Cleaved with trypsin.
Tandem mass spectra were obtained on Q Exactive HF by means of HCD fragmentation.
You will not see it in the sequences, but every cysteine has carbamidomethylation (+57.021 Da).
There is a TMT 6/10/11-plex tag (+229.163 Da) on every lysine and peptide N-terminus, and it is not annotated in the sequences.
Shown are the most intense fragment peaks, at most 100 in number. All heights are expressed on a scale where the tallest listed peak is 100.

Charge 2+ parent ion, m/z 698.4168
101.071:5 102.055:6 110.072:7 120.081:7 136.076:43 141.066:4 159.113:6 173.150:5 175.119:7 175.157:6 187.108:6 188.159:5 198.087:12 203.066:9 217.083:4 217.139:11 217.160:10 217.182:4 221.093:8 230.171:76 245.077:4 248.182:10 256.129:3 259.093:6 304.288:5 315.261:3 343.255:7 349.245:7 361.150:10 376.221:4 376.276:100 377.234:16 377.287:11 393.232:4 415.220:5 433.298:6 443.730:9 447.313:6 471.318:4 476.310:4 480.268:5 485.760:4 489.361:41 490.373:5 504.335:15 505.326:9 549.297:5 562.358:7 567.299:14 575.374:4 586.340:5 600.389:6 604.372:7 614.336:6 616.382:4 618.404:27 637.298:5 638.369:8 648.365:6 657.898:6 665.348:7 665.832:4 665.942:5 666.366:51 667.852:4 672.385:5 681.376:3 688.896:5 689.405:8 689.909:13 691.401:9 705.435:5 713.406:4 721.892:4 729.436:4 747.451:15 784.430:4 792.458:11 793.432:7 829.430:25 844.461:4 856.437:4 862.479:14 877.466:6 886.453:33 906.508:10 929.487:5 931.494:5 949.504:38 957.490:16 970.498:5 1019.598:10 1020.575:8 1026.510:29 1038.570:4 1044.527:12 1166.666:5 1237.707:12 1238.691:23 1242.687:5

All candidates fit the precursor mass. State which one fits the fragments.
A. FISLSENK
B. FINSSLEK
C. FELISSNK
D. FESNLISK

Answer: B
Matched b and y ions stand at 5 for A, 11 for B, 5 for C and 4 for D.

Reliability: 99%
Explained peaks: 102.055 = immonium E; 120.081 = immonium F; 230.171 = cleaved tag; 349.245 = a1; 376.276 = y1; 377.234 = b1; 505.326 = y2; 600.389 = y3-H2O; 604.372 = b3; 618.404 = y3; 689.405 = parent-H2O++; 689.909 = parent-NH3++; 691.401 = b4; 705.435 = y4; 792.458 = y5; 906.508 = y6; 1019.598 = y7; 1020.575 = b7